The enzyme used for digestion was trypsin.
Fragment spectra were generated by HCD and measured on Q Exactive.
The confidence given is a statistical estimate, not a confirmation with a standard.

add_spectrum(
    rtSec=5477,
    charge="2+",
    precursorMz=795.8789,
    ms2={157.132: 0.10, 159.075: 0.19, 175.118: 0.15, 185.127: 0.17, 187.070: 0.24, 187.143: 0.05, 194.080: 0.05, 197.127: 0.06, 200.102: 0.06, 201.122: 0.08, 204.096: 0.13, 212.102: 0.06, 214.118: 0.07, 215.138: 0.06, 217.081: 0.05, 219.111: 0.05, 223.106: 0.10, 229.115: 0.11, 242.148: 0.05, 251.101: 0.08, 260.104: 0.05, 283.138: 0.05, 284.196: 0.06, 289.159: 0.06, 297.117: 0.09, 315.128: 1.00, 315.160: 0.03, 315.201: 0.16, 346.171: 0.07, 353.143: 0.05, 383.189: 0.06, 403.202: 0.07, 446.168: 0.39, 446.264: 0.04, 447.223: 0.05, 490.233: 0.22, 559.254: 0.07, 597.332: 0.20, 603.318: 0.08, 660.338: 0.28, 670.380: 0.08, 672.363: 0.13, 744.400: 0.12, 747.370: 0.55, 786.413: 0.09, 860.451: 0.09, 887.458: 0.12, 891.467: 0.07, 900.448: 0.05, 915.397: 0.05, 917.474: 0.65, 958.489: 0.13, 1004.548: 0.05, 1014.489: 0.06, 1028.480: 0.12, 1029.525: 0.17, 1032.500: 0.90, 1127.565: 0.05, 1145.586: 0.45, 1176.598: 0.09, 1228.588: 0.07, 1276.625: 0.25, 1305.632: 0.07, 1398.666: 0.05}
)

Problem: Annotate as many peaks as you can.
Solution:
175.12,y1
289.16,y2
403.20,y3
490.23,y4
603.32,y5
660.34,y6
747.37,y7
860.45,y8
917.47,y9
1032.50,y10
1145.59,y11
1276.63,y12
187.07,b2
315.13,b3
446.17,b4
559.25,b5
900.45,y9-NH3
1014.49,y10-H2O
1127.57,y11-H2O
297.12,b3-H2O
159.08,a2
200.10,int AQ
201.12,int LS
229.12,int ID
260.10,int QM

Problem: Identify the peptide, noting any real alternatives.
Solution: DAQMIDGLSGLSNNR, confident

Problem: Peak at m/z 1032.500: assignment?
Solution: m/z 1032.500 = y10; the last 10 residues (DGLSGLSNNR), charge 1+.

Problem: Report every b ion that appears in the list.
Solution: b2, b3, b4 and b5.

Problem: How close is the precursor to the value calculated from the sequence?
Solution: Against the calculated m/z of 795.8807, the error is -2.2 ppm.

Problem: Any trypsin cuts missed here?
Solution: It has none.